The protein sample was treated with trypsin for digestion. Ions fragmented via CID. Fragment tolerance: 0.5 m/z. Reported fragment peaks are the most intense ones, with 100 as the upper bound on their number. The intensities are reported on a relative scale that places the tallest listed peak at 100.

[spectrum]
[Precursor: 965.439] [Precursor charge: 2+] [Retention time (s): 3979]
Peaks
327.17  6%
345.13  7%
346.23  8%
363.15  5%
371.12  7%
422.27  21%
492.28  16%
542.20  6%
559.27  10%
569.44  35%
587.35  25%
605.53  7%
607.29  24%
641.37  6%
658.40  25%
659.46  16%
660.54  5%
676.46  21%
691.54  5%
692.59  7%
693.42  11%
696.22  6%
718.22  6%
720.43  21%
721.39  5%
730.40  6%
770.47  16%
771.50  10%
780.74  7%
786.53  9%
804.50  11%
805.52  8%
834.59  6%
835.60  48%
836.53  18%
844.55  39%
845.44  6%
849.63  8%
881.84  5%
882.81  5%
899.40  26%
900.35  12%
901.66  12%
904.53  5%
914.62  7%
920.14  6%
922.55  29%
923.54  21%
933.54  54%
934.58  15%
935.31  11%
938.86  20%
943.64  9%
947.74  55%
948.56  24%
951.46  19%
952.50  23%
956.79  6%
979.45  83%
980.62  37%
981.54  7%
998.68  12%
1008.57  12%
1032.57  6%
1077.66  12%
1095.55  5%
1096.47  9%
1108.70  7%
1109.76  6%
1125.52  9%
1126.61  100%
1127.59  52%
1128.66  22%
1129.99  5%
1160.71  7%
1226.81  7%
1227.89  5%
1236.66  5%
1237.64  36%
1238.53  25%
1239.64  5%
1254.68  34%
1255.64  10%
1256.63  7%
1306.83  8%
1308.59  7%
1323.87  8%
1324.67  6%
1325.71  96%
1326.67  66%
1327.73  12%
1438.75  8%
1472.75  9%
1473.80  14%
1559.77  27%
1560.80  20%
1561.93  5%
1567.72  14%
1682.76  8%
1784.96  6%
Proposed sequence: ELQSFAQFGSDLDEDTK [firm]
Modified residues: none | Molecular formula: C83H124N20O33 | Intensity explained: 65% | Bonds covered: 14 of 16 | Taxon: Butyrivibrio fibrisolvens | Neutral mass: 1928.863 Da | Order not shown by the fragments: E1-L2, T16-K17
Peak assignments: 346.23: y3-17; 363.15: y3; 492.28: y4; 587.35: b5-18; 605.53: b5; 607.29: y5; 658.40: b6-18; 676.46: b6; 720.43: y6; 721.39: y6 isotope; 786.53: b7-18; 804.50: b7; 835.60: y7; 836.53: y7 isotope; 844.55: y15(2+); 904.53: y8-18; 922.55: y8; 923.54: y8 isotope; 933.54: b8-18; 951.46: b8; 979.45: y9; 980.62: y9 isotope; 1008.57: b9; 1077.66: b10-18; 1095.55: b10; 1108.70: y10-18; 1109.76: y10-18 isotope; 1126.61: y10; 1127.59: y10 isotope; 1236.66: y11-18; 1237.64: y11-17; 1238.53: y11-17 isotope; 1254.68: y11; 1255.64: y11 isotope; 1308.59: y12-17; 1323.87: b12; 1324.67: b12 isotope; 1325.71: y12; 1326.67: y12 isotope; 1438.75: b13; 1472.75: y13; 1559.77: y14; 1560.80: y14 isotope; 1567.72: b14; 1682.76: b15